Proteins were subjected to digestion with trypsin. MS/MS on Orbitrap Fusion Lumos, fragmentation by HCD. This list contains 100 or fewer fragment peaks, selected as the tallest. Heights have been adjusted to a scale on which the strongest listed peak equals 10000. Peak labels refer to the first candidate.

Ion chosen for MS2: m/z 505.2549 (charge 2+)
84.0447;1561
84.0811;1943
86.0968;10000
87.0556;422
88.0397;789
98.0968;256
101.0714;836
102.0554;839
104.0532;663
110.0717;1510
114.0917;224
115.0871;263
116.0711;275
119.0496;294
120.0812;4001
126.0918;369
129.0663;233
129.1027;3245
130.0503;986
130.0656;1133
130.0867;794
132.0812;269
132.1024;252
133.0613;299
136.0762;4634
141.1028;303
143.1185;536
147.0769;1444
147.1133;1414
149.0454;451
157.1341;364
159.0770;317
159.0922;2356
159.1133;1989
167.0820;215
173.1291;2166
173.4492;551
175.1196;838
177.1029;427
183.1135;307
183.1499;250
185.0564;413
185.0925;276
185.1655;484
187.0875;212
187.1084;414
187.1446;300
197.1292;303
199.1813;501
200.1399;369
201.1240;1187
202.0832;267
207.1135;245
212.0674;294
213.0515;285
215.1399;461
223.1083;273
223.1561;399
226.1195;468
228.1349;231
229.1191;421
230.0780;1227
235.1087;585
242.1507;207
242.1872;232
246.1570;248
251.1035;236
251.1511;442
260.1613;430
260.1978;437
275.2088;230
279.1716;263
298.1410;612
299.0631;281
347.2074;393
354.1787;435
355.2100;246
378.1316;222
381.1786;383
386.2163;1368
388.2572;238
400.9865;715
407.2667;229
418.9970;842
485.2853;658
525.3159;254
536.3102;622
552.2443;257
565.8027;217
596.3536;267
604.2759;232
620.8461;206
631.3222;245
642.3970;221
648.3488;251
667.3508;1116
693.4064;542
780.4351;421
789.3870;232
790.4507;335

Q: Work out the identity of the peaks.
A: 147.1133 [y1], 260.1978 [y2], 407.2667 [y3], 536.3102 [y4], 667.3508 [y5], 780.4351 [y6], 230.0780 [b2], 129.1027 [y1-H2O], 130.0867 [y1-NH3], 242.1872 [y2-H2O], 212.0674 [b2-H2O], 213.0515 [b2-NH3], 88.0397 [a1], 202.0832 [a2], 84.0447 [immonium E-H2O], 84.0811 [immonium K-NH3], 86.0968 [immonium L/I], 87.0556 [immonium N], 102.0554 [immonium E], 104.0532 [immonium M], 120.0812 [immonium F]

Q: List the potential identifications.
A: DNIMEFLK (very high)

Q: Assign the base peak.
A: m/z 86.0968 = immonium L/I; the immonium ion of leucine or isoleucine.

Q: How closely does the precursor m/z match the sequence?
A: Using the theoretical m/z of 505.2548, one obtains an error of +0.2 ppm.

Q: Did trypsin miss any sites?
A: Zero missed sites.

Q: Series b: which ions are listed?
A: b2.